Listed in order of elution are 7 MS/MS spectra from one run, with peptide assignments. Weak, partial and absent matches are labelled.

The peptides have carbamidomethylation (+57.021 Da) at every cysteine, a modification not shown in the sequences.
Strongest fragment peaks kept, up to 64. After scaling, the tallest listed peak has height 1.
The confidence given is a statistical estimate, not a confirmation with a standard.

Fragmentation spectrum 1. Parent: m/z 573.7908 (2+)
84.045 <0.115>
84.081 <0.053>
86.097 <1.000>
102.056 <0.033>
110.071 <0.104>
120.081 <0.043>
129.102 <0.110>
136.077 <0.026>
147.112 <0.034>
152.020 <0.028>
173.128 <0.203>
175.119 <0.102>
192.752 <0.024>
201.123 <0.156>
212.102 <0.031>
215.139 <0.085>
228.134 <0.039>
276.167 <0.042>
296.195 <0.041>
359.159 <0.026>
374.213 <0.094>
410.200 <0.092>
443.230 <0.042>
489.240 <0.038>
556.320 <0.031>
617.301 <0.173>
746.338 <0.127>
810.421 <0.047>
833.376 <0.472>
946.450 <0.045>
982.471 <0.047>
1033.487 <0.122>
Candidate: LSISEQN(deam)AQR (prob. 95%)
Theoretical neutral mass: 1145.5677 Da; Mass error: -0.5 ppm; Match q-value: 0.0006; Order not fixed by the main ion series: A8-Q9
Annotation:
* 175.119 = y1+
* 374.213 = y3+
* 489.240 = y4+
* 617.301 = y5+
* 746.338 = y6+
* 833.376 = y7+
* 946.450 = y8+
* 1033.487 = y9+
* 201.123 = b2+
* 296.195 = b3-H2O+
* 173.128 = a2+
* 84.045 = E-H2O immonium
* 86.097 = L/I immonium
* 102.056 = E immonium

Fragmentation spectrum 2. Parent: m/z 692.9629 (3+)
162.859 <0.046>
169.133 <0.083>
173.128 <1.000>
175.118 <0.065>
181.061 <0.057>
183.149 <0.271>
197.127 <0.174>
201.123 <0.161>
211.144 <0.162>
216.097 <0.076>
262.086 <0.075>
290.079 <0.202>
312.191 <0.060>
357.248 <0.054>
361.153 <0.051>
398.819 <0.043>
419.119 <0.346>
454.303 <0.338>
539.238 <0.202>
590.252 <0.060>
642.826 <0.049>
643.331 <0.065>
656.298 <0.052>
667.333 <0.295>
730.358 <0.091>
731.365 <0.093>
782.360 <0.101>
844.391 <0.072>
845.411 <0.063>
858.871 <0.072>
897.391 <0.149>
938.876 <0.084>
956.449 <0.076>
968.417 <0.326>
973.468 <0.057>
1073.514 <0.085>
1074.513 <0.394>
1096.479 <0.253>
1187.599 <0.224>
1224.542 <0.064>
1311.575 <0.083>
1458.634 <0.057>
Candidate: SICEEFSQQADDKGCFR (prob. 99%)
Theoretical neutral mass: 2075.8677 Da; Mass error: -0.4 ppm; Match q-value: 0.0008; Cleavage: one end was not made by the enzyme; Order not fixed by the main ion series: S1-I2, G14-F16
Annotation:
* 175.118 = y1+
* 539.238 = y4+
* 667.333 = y5+
* 782.360 = y6+
* 897.391 = y7+
* 968.417 = y8+
* 1096.479 = y9+
* 1224.542 = y10+
* 1311.575 = y11+
* 656.298 = y11++
* 1458.634 = y12+
* 858.871 = y14++
* 938.876 = y15++
* 201.123 = b2+
* 361.153 = b3+
* 173.128 = a2+
* 216.097 = internal-SQ
* 262.086 = internal-CE-CO
* 290.079 = internal-CE
* 419.119 = internal-CEE

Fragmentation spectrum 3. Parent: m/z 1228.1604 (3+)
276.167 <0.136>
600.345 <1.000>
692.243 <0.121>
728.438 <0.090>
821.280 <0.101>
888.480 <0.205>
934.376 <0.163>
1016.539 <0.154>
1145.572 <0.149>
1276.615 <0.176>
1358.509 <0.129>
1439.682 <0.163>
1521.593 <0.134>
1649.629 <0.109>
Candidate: KCQCDELCTYYQSCCADYMEQCKPQVTR picked at isotope +1 (prob. 99%)
Theoretical neutral mass: 3680.4591 Da; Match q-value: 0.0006; Order not fixed by the main ion series: K1-D5, C8-Y10, S13-D17, P24-V26, T27-R28
Annotation:
* 276.167 = y2+
* 600.345 = y5+
* 728.438 = y6+
* 888.480 = y7+
* 1016.539 = y8+
* 1145.572 = y9+
* 1276.615 = y10+
* 1439.682 = y11+
* 692.243 = b5+
* 821.280 = b6+
* 934.376 = b7+
* 1358.509 = b10+
* 1521.593 = b11+
* 1649.629 = b12+

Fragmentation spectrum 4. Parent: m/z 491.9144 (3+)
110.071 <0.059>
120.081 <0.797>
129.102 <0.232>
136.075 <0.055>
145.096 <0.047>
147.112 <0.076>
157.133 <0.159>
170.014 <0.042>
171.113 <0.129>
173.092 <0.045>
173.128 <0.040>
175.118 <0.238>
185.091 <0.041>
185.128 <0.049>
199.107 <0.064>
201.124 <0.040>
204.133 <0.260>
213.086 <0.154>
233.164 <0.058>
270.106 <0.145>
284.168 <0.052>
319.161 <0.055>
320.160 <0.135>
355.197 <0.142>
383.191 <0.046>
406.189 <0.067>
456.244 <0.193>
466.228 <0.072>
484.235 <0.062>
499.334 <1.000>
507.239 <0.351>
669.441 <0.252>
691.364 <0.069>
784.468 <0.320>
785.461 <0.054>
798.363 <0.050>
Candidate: TAFISDFAITSDGK picked at isotope +1 (prob. 99%)
Theoretical neutral mass: 1471.7195 Da; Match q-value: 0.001; Order not fixed by the main ion series: T1-A2, I4-F7, A8-I9
Annotation:
* 147.112 = y1+
* 204.133 = y2+
* 319.161 = y3+
* 406.189 = y4+
* 507.239 = y5+
* 691.364 = y7+
* 173.092 = b2+
* 320.160 = b3+
* 129.102 = y1-H2O+
* 145.096 = a2+
* 120.081 = F immonium

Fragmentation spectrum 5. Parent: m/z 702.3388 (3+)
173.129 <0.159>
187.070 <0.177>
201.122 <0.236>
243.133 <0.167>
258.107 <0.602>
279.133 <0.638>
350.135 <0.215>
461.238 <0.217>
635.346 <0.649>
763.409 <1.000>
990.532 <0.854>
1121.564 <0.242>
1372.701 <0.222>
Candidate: AGEYIEASYMNLQRPYTV (prob. 90%)
Theoretical neutral mass: 2103.9935 Da; Mass error: +0.5 ppm; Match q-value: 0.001; Cleavage: one end was not made by the enzyme; Order not fixed by the main ion series: A1-E3, Y4-Y9, N11-L12, R14-V18
Annotation:
* 635.346 = y5+
* 763.409 = y6+
* 990.532 = y8+
* 1121.564 = y9+
* 258.107 = b3+
* 201.122 = y2-H2O+
* 461.238 = y4-H2O+
* 187.070 = internal-GE
* 243.133 = internal-IE
* 350.135 = internal-GEY

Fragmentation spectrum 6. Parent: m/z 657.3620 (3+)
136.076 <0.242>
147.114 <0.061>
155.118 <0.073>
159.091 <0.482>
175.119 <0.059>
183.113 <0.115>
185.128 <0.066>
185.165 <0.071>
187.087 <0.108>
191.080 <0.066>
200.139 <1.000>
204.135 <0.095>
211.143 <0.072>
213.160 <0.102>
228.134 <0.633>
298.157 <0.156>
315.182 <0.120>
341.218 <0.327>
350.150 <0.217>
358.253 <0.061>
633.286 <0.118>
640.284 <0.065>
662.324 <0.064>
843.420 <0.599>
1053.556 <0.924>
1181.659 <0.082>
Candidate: NLIVYWKPLPINEAN(deam)GK (prob. 80%) or NLIVYWKPLPIN(deam)EANGK (prob. 15%)
Too few site-determining ions to place the modification firmly.
Annotation under the best match:
* 147.114 = y1+
* 204.135 = y2+
* 633.286 = y6+
* 843.420 = y8+
* 1053.556 = y10+
* 1181.659 = y11+
* 228.134 = b2+
* 341.218 = b3+
* 187.087 = y4-NH3++
* 200.139 = a2+
* 185.165 = internal-IV-CO
* 211.143 = internal-PL
* 213.160 = internal-IV
* 315.182 = internal-WK
* 350.150 = internal-YW
* 136.076 = Y immonium
* 159.091 = W immonium

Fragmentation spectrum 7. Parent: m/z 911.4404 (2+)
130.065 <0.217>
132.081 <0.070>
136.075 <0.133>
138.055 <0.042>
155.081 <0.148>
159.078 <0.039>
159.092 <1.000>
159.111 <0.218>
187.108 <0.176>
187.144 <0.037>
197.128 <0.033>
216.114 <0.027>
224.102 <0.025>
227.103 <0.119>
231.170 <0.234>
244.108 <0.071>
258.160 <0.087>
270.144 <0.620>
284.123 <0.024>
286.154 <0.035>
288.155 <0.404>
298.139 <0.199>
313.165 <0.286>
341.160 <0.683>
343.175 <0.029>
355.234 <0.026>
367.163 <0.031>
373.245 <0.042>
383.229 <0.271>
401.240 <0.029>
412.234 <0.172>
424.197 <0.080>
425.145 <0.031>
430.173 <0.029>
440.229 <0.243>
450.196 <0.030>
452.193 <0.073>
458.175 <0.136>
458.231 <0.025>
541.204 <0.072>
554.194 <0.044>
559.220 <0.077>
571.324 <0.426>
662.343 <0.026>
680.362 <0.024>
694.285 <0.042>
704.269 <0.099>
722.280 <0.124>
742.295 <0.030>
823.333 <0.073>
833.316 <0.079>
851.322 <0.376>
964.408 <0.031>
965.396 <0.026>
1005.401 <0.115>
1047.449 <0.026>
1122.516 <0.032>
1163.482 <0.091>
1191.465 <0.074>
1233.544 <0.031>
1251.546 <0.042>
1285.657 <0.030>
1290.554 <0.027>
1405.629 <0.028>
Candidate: SVTLPEACTYEPGWVL (prob. 90%)
Theoretical neutral mass: 1820.8655 Da; Mass error: +0.4 ppm; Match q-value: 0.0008; Cleavage: one end was not made by the enzyme; Order not fixed by the main ion series: S1-V2, P5-Y10, P12-G13, V15-L16
Annotation:
* 231.170 = y2+
* 571.324 = y5+
* 187.108 = b2+
* 288.155 = b3+
* 401.240 = b4+
* 1122.516 = b10+
* 1251.546 = b11+
* 1405.629 = b13+
* 270.144 = b3-H2O+
* 383.229 = b4-H2O+
* 680.362 = b7-H2O+
* 1233.544 = b11-H2O+
* 159.111 = a2+
* 373.245 = a4+
* 155.081 = internal-PG
* 216.114 = internal-GW-CO
* 227.103 = internal-PE
* 244.108 = internal-GW
* 258.160 = internal-WV-CO
* 284.123 = internal-EPG
* 286.154 = internal-WV
* 298.139 = internal-PEA
* 341.160 = internal-PGW
* 343.175 = internal-GWV
* 440.229 = internal-PGWV
* 554.194 = internal-CTYE
* 559.220 = internal-PEACT
* 722.280 = internal-PEACTY
* 136.075 = Y immonium
* 159.092 = W immonium

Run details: Peptides were generated by digestion with trypsin. Acquisition instrument: Q Exactive Plus.